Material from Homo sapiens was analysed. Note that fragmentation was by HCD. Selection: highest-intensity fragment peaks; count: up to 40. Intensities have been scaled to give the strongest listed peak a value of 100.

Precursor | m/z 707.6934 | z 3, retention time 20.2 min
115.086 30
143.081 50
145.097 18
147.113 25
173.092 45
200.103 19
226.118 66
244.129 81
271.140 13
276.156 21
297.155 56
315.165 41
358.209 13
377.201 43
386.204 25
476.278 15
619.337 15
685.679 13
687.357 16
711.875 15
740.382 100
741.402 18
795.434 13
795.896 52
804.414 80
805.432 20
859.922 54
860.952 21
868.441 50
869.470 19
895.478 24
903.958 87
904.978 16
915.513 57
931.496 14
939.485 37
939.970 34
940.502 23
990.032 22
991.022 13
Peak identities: y1 = 147.113, y2 = 276.156, y3 = 377.201, y4 = 476.278, y9 = 915.513, y12^2 = 619.337, y14^2 = 711.875, y15^2 = 740.382, y16^2 = 804.414, y17^2 = 868.441, y18^2 = 903.958, y19^2 = 939.485, b2 = 143.081, b3 = 244.129, b4 = 315.165, b5 = 386.204, y16-NH3^2 = 795.896, y17-NH3^2 = 859.922, b3-H2O = 226.118, b4-H2O = 297.155, a2 = 115.086, a5 = 358.209, internal-AT-CO = 145.097, internal-AT = 173.092, internal-AQ = 200.103, internal-AAQ = 271.140
Possible peptides:
#1 AATAAQQGGQANHPTAAVVTEK [0.99]
PTMs: none | Theoretical neutral mass: 2120.0610 Da | Error: -1.3 ppm | Share of listed intensity explained: 81% | From protein: Signal transducer and activator of transcription 3 (STAT3, P40763)